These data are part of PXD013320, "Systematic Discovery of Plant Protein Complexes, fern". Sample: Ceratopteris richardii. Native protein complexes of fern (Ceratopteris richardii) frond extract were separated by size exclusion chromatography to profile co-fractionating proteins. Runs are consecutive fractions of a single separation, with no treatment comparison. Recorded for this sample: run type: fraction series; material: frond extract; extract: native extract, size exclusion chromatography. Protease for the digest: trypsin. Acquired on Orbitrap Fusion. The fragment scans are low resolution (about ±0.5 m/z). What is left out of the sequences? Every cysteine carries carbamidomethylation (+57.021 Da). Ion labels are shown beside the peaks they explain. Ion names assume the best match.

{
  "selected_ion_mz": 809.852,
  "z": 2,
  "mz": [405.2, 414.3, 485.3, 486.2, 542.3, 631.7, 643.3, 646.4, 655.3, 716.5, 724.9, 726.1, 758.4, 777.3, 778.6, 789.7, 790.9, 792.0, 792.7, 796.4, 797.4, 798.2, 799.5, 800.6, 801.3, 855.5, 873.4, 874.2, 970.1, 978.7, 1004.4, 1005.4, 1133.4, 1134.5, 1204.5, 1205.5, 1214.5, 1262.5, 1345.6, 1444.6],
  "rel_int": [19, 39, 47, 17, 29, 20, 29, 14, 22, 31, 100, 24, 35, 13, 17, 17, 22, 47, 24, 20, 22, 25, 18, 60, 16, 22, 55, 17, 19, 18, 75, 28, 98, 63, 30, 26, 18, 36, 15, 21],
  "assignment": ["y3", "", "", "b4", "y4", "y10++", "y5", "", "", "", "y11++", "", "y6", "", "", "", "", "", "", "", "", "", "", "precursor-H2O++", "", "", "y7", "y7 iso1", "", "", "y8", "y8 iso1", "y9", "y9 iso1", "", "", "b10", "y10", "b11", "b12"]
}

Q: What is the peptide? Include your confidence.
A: GLWEEMDDTHMVR
Estimated confidence: 0.99

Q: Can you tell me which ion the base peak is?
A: Peak m/z 724.9 -> y11++: the last 11 residues (WEEMDDTHMVR), charge 2+.